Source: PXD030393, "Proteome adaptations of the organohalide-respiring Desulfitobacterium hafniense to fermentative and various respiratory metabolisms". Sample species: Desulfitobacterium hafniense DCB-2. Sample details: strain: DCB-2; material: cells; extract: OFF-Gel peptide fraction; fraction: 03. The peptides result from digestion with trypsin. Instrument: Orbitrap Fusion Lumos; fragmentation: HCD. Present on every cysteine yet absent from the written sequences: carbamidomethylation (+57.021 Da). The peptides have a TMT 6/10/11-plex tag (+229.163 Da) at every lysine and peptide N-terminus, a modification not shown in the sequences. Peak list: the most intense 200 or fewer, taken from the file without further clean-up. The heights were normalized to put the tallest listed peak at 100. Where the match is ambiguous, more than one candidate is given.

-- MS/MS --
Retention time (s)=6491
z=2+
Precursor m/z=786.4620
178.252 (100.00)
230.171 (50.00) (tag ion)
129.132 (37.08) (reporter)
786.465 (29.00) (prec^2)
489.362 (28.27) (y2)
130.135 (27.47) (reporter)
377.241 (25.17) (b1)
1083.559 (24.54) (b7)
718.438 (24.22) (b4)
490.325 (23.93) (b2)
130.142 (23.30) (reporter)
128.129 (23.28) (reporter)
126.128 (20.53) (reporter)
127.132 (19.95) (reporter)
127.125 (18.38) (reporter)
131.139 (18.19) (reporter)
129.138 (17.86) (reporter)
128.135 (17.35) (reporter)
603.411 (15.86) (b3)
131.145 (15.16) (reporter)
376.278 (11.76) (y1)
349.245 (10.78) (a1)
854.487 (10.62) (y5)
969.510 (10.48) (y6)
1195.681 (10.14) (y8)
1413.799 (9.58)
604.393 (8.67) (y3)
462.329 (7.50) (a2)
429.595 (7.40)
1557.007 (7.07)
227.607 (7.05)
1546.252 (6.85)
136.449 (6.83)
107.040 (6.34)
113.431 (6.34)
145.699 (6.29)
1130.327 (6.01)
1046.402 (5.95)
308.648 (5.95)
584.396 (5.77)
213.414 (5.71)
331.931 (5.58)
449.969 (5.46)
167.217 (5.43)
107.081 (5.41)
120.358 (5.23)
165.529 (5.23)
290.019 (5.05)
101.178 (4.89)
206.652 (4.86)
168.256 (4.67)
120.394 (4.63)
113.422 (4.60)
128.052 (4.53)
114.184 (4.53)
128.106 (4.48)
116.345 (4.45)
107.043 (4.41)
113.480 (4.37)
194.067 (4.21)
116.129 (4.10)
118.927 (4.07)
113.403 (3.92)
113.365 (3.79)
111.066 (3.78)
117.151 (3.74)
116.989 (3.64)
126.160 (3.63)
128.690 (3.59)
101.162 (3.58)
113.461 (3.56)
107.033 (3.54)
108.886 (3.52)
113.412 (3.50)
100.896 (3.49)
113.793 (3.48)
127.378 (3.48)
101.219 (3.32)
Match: FLLDSYDIK 99%
Chemical formula: C69[13C]8H120N12[15N]2O20
Calculated monoisotopic mass: 1570.9012 Da
Intensity explained: 60%
Backbone bonds with an ion: 7 of 8
Species: Desulfitobacterium hafniense
Observed mass: 1570.909 Da
Order not fixed by the main ion series: S5-Y6